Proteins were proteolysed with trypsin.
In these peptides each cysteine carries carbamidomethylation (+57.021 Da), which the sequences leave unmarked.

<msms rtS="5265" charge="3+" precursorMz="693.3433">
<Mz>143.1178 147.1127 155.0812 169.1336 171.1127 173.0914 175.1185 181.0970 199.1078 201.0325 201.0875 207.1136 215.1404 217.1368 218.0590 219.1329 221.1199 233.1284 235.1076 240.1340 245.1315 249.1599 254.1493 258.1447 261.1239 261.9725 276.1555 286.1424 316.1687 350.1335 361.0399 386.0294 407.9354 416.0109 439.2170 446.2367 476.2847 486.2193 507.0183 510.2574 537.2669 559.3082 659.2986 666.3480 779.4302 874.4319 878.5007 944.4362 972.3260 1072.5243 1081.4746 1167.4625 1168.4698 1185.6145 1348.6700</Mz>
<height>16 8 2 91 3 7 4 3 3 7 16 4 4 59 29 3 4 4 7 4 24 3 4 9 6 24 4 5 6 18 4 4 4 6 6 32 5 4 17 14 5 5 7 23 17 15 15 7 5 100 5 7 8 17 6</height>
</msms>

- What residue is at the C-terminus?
  K, lysine.

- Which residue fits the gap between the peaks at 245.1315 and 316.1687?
  The gap is 71.0372, which matches alanine (A), residue mass 71.0371.

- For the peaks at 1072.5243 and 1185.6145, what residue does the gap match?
  The gap comes to 113.0902. The residue that fits is leucine or isoleucine (L/I), residue mass 113.0841.

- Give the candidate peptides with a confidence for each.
  LMAEVDAYIPTPERDTEK 0.99

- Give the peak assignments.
  147.1127 y1; 217.1368 a2; 245.1315 b2; 258.1447 y2-H2O; 276.1555 y2; 316.1687 b3; 350.1335 internal-DAY; 659.2986 b6; 874.4319 y7; 1072.5243 y9; 1185.6145 y10; 1348.6700 y11

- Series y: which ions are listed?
  y1, y2, y7, y9, y10 and y11.

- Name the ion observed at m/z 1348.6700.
  m/z 1348.6700 is labelled y11, which refers to the last 11 residues (YIPTPERDTEK), charge 1+.

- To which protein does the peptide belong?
  Elongation factor Tu (tuf, P56003, Helicobacter pylori), residues 197 to 214.

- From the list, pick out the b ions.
  b2, b3 and b6.